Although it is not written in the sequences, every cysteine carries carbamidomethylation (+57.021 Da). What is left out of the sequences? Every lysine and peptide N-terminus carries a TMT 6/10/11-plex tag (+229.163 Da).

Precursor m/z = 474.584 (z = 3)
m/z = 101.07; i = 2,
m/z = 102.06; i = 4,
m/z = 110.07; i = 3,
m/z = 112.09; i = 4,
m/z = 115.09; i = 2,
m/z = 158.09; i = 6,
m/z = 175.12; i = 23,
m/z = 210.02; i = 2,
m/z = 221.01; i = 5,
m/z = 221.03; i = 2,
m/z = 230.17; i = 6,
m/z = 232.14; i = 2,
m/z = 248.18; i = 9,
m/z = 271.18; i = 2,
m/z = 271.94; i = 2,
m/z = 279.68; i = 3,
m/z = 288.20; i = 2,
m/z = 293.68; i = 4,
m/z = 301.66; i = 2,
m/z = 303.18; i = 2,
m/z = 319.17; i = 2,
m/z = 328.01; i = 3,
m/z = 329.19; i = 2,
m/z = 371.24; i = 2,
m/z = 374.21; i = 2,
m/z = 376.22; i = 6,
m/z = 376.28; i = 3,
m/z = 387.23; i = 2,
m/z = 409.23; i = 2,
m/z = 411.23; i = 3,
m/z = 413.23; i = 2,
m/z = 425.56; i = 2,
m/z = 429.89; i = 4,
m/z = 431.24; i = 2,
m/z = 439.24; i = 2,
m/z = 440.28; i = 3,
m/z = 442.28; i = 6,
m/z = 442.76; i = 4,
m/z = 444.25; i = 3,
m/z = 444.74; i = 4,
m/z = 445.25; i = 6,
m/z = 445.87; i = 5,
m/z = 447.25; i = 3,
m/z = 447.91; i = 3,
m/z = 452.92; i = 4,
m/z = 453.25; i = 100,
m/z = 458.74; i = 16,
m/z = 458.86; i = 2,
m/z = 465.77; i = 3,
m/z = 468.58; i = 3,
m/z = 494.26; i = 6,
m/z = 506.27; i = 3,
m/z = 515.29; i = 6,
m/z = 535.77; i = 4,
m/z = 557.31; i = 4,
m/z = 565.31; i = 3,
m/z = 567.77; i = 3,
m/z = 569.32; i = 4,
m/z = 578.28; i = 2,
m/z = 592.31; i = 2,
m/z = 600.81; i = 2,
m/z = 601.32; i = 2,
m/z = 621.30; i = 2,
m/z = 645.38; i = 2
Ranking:
#1 RAESQDAM(+15.99)LR [99%]
Monoisotopic mass: 1420.7296 Da
Share of listed intensity explained: 61%
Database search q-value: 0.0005
Organism: Oceanidesulfovibrio marinus
Precursor neutral mass: 1420.730 Da
Order taken from the database: R1-E3, S4-Q5
Assigned peaks: imm Q = 101.07, imm E = 102.06, imm R-NH3 = 112.09, y1-NH3 = 158.09, y1 = 175.12, tag ion = 230.17, y2-NH3 = 271.18, y2 = 288.20, b3++ = 293.68, y3-CH4SO = 371.24, b2-NH3 = 440.28, y4-CH4SO = 442.28, precursor-CH4SO+++ = 453.25, b6++ = 458.74, precursor-H2O+++ = 468.58, b7++ = 494.26, y4 = 506.27, y5-CH4SO = 557.31, b8++ = 567.77, b3-NH3 = 569.32, y5 = 621.30

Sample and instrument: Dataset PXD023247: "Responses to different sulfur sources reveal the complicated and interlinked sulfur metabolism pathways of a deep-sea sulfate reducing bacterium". Organism: Oceanidesulfovibrio marinus. Experimental condition: run type: fraction series; strain: CS1; material: cells. Enzyme used for proteolysis: trypsin. These are HCD spectra acquired on Q Exactive Plus.